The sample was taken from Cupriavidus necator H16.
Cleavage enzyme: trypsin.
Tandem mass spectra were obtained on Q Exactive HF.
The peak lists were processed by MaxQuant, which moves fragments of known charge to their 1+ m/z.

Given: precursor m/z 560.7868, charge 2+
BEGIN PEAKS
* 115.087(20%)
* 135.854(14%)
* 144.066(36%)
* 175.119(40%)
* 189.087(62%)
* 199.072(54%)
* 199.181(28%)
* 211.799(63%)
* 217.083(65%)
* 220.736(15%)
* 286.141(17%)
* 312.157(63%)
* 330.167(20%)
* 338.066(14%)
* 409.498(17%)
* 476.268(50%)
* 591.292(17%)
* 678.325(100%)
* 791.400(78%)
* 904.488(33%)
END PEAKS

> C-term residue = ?
The residue is arginine (R).

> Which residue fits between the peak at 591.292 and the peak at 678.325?
The observed gap, 87.033, agrees with the residue mass of serine (S), 87.032.

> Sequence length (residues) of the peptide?
The peptide has 10 residues.

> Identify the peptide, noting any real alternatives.
DTLLSDVAMR (prob. 99%)

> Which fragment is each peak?
175.119 y1; 189.087 a2; 199.072 b2-H2O; 217.083 b2; 286.141 internal DVA; 312.157 b3-H2O; 330.167 b3; 476.268 y4; 591.292 y5; 678.325 y6; 791.400 y7; 904.488 y8

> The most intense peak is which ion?
The annotation at m/z 678.325 is y6, which stands for the last 6 residues (SDVAMR), charge 1+.

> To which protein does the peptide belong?
Uncharacterized protein (H16_B0592, Q0K3N5), residues 41 to 50.

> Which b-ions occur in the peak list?
b2 and b3.